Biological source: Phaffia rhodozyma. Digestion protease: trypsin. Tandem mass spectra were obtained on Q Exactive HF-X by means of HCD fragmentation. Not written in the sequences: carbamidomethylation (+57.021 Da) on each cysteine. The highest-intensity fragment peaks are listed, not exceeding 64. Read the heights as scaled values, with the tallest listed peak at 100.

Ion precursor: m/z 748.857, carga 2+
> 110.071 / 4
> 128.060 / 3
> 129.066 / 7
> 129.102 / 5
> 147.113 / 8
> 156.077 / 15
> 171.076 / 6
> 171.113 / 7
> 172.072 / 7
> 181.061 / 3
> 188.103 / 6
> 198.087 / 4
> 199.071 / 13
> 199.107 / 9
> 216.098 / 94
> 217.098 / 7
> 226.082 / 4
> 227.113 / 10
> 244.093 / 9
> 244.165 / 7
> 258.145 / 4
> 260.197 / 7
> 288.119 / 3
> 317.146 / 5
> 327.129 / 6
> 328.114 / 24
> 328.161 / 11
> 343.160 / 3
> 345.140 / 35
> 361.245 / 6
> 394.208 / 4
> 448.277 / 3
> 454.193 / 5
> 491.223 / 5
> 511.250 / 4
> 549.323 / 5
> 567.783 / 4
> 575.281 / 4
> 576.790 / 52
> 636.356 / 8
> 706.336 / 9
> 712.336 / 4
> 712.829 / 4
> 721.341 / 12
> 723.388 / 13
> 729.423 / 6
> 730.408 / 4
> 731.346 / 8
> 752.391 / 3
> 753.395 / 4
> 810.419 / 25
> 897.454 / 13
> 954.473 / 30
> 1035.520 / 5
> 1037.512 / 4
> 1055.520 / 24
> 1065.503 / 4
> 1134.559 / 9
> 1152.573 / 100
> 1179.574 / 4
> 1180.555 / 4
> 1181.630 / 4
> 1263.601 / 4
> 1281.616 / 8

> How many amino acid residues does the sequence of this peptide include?
15 residues long.

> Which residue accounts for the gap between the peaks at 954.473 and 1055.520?
The difference is 101.047, which corresponds to threonine (T), residue mass 101.048.

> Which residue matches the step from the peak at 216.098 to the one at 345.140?
The distance between the peaks is 129.042, which fits the residue mass of glutamate (E), 129.043.

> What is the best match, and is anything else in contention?
* TNEPTGSSSSTSTLK	secure

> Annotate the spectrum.
129.102 y1-H2O, 147.113 y1, 171.113 int(PT-CO), 188.103 a2, 198.087 b2-H2O, 199.071 b2-NH3, 199.107 int(PT), 216.098 b2, 226.082 int(NE-H2O), 244.093 int(NE), 260.197 y2, 317.146 a3, 327.129 b3-H2O, 328.114 b3-NH3, 343.160 int(PTGS), 345.140 b3, 361.245 y3, 448.277 y4, 549.323 y5, 567.783 y12-H2O(2+), 576.790 y12(2+), 636.356 y6, 723.388 y7, 810.419 y8, 897.454 y9, 954.473 y10, 1037.512 y11-H2O, 1055.520 y11, 1134.559 y12-H2O, 1152.573 y12, 1263.601 y13-H2O, 1281.616 y13